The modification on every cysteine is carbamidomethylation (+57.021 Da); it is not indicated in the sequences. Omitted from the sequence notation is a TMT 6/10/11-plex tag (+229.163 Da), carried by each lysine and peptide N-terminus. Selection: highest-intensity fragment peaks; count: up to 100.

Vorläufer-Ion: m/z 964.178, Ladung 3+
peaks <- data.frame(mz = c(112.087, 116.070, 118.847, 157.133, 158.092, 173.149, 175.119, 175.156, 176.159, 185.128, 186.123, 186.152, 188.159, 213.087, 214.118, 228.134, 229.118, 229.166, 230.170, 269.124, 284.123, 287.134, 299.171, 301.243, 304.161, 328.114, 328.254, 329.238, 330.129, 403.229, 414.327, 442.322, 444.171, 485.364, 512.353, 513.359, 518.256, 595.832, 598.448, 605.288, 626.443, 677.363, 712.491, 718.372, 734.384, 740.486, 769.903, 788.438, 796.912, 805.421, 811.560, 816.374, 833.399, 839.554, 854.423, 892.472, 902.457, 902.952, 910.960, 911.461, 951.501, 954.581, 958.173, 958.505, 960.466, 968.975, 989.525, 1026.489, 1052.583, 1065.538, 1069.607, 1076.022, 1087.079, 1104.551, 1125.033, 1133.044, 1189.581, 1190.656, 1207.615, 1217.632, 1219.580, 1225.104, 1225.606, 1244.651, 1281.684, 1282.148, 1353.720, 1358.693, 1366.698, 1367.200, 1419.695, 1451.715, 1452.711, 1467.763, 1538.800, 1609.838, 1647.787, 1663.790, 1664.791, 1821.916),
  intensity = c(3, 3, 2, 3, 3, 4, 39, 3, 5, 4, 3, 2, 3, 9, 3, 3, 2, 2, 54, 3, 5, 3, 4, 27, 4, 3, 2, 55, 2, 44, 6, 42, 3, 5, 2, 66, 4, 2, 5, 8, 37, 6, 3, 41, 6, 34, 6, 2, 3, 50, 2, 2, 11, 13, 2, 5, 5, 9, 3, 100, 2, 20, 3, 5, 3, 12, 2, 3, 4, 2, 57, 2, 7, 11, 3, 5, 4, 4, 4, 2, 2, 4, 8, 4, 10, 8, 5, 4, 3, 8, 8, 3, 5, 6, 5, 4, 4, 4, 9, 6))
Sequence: VIAINVDDPDAANYKDISDVER
Est. probability: 0.99
PTMs: only the fixed ones
Elemental formula: C120[13C]8H206N30[15N]2O43
Theoretical neutral mass: 2889.5126 Da
Organism: Mus musculus
Measured neutral mass: 2889.512 Da
Order not fixed by the main ion series: P9-D10
Fragment assignments: 175.12 (y1), 304.16 (y2), 403.23 (y3), 518.26 (y4), 605.29 (y5), 718.37 (y6), 833.40 (y7), 1190.66 (y8), 595.83 (y8(2+)), 1353.72 (y9), 677.36 (y9(2+)), 1467.76 (y10), 734.38 (y10(2+)), 1538.80 (y11), 769.90 (y11(2+)), 1609.84 (y12), 805.42 (y12(2+)), 1821.92 (y14), 911.46 (y14(2+)), 968.98 (y15(2+)), 1026.49 (y16(2+)), 1076.02 (y17(2+)), 1133.04 (y18(2+)), 1189.58 (y19(2+)), 1225.10 (y20(2+)), 329.24 (b1), 442.32 (b2), 513.36 (b3), 626.44 (b4), 740.49 (b5), 839.55 (b6), 954.58 (b7), 1069.61 (b8), 1281.68 (b10), 1087.08 (b16(2+)), 1244.65 (b19(2+)), 1358.69 (b21(2+)), 158.09 (y1-NH3), 287.13 (y2-NH3), 816.37 (y7-NH3), 796.91 (y12-NH3(2+)), 854.42 (y13-NH3(2+)), 902.46 (y14-H2O(2+)), 902.95 (y14-NH3(2+)), 960.47 (y15-NH3(2+)), 1052.58 (b8-NH3), 301.24 (a1), 414.33 (a2), 485.36 (a3), 598.45 (a4), 712.49 (a5), 811.56 (a6), 958.17 (precursor-H2O(3+)), 958.51 (precursor-NH3(3+)), 157.13 (internal IA-CO), 185.13 (internal IA), 186.12 (internal NV-CO), 213.09 (internal DP), 214.12 (internal NV), 228.13 (internal IN), 229.12 (internal DI), 284.12 (internal PDA), 299.17 (internal AIN), 328.11 (internal DDP), 330.13 (internal VDD), 444.17 (internal NVDD), 112.09 (R-NH3 immonium), 230.17 (cleaved tag), 1225.61 (y20(2+) M+1)

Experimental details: Sample origin: Mus musculus. Sample conditions: strain: C57BL/6N; sex: male and female mixed in TMT set. Peptides were generated by digestion with trypsin. Spectra were acquired by HCD fragmentation; the instrument was Orbitrap Exploris 240.